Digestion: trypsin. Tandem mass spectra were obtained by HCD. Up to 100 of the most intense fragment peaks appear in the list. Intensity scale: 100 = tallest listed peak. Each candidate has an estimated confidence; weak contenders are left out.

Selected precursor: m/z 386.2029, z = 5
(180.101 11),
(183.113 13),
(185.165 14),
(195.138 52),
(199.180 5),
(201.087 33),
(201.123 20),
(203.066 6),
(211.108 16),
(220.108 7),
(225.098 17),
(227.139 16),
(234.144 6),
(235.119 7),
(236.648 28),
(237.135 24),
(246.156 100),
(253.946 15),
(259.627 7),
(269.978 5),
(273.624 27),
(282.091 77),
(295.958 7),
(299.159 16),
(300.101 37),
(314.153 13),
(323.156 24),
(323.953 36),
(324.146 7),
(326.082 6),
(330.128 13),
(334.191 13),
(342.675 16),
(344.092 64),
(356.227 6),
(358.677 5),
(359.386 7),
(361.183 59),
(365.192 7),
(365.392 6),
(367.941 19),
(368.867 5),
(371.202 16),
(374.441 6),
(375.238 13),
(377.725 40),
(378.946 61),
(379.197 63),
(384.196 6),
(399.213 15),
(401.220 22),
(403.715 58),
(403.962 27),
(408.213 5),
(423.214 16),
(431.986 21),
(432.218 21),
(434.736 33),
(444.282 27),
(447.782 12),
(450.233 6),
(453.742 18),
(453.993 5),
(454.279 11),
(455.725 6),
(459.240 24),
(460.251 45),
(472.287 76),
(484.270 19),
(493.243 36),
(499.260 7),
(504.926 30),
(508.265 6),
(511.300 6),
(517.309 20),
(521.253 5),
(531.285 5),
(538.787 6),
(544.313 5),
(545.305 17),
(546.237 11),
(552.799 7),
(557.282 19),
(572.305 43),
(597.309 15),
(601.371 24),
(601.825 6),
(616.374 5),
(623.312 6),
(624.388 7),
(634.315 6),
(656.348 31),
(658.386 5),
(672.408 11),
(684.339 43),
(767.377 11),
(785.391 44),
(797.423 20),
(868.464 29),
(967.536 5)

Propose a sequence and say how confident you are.
DSLVHSSPHVALSHVDAR
Match probability: 0.99

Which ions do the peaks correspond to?
203.066 → b2
246.156 → y2
299.159 → y5^2
342.675 → y6^2
361.183 → y3
368.867 → y10^3
399.213 → y7^2
401.220 → y11^3
434.736 → y8^2
459.240 → y13^3
460.251 → y4
484.270 → y9^2
504.926 → y14^3
521.253 → b10-H2O^2
552.799 → y10^2
597.309 → y5
684.339 → y6
797.423 → y7
868.464 → y8
967.536 → y9

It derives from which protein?
Prostaglandin F2 receptor negative regulator (PTGFRN, Q9P2B2), residues 337 to 354.